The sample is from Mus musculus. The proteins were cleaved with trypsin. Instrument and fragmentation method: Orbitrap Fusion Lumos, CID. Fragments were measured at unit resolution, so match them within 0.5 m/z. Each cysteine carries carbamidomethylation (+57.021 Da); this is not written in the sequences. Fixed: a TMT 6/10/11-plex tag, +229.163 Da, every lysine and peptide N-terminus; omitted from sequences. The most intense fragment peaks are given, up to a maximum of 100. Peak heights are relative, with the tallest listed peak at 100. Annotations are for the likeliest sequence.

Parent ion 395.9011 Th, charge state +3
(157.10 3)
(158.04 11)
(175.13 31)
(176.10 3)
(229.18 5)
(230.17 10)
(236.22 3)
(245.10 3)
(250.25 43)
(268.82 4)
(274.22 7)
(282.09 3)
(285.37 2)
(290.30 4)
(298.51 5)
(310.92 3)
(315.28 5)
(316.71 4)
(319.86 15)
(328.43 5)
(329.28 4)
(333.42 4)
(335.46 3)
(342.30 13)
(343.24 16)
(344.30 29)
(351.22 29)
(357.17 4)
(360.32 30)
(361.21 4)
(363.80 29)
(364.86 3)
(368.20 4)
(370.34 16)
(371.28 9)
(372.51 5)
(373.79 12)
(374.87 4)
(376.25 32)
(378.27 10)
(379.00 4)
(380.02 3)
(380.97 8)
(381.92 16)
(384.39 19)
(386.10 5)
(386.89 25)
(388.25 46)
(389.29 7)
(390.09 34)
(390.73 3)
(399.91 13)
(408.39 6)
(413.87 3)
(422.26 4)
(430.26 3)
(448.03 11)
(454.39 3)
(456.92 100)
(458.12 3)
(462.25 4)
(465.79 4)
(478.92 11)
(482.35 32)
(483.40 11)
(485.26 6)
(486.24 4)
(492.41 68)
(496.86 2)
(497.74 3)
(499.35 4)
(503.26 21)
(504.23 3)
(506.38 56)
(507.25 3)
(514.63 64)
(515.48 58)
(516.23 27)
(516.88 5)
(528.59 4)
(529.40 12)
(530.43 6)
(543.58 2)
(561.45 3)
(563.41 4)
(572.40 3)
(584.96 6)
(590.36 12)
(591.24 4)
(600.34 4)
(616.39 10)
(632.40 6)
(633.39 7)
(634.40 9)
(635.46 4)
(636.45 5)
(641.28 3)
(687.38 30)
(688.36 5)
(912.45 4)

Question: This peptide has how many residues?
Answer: 8 residues.

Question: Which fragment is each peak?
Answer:
175.13 → y1
274.22 → y2
388.25 → y3
503.26 → y4
590.36 → y5
687.38 → y6
344.30 → y6 2+
422.26 → y7 2+
343.24 → b1
499.35 → b2
250.25 → b2 2+
342.30 → b4 2+
399.91 → b5 2+
912.45 → b6
456.92 → b6 2+
506.38 → b7 2+
157.10 → y1-H2O
158.04 → y1-NH3
482.35 → b2-NH3
315.28 → a1
390.09 → prec-H2O 3+
389.29 → y3 M+1
483.40 → b2-NH3 M+1
504.23 → y4 M+1
591.24 → y5 M+1
688.36 → y6 M+1

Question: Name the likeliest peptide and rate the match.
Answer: LRPSDNVR [0.99]

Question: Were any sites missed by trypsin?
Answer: Missed sites: 0.

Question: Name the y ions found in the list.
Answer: y1, y2, y3, y4, y5, y6 and y7.

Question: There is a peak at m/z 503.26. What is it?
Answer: For m/z 503.26, the assignment is y4: the last 4 residues (DNVR), charge 1+.

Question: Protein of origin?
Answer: non-specific serine/threonine protein kinase (Obscn, J9JIB2), residues 88 to 95.